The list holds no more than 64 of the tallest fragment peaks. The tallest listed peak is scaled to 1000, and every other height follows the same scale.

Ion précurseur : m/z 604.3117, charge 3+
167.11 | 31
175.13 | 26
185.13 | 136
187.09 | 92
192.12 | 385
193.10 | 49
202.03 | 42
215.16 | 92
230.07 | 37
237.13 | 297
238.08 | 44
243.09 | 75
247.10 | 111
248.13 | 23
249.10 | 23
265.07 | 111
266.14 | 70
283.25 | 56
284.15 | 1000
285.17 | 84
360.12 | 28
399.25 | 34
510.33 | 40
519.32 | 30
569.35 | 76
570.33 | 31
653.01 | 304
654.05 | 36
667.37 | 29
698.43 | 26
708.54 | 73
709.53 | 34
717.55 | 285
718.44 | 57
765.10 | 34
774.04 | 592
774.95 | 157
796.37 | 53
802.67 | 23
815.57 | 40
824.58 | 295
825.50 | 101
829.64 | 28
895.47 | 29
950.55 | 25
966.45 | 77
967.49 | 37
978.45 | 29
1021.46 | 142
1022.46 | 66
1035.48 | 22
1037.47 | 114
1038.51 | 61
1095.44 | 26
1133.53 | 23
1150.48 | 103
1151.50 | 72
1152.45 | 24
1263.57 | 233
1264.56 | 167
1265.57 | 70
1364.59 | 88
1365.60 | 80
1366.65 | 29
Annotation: 185.13 [y1+ +R(+10.01)], 284.15 [y2+ +V], 399.25 [y3+ +D], 569.35 [y5+ +GI], 698.43 [y6+ +E], 1037.47 [y9+ +PNQ], 519.32 [y9++], 653.01 [y11++ +TR(+10.01)], 717.55 [y12++ +E], 774.04 [y13++ +L], 824.58 [y14++ +T], 265.07 [b2+ +YT], 167.11 [y1-H2O+], 247.10 [b2-H2O+], 360.12 [b3-H2O+], 237.13 [a2+], 570.33 [y5+ iso1], 1038.51 [y9+ iso1]
Leading candidate: YTLETR(+10.01)PNQEGIDVR(+10.01)
Confidence in the match: 0.99
Mods: a heavy SILAC label on R6 and a heavy SILAC label on R15 | Molecular formula: C64[13C]12H123N15[15N]8O27 | Monoisotopic mass: 1809.9124 Da | Mass error: +0.5 ppm | Share of listed intensity explained: 53% | Protein: Insulin-degrading enzyme (IDE, P14735) | Protein positions: 224-238 | Protein's organism: Homo sapiens

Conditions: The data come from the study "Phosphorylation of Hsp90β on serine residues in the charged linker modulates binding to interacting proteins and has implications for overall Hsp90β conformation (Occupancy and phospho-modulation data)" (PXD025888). The sample originates from Homo sapiens. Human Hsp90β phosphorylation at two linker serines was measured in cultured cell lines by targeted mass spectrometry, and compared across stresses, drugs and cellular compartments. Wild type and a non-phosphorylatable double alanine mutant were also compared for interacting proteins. Data acquired on Orbitrap Fusion. Fragment masses are of low resolution, good to about 0.5 m/z.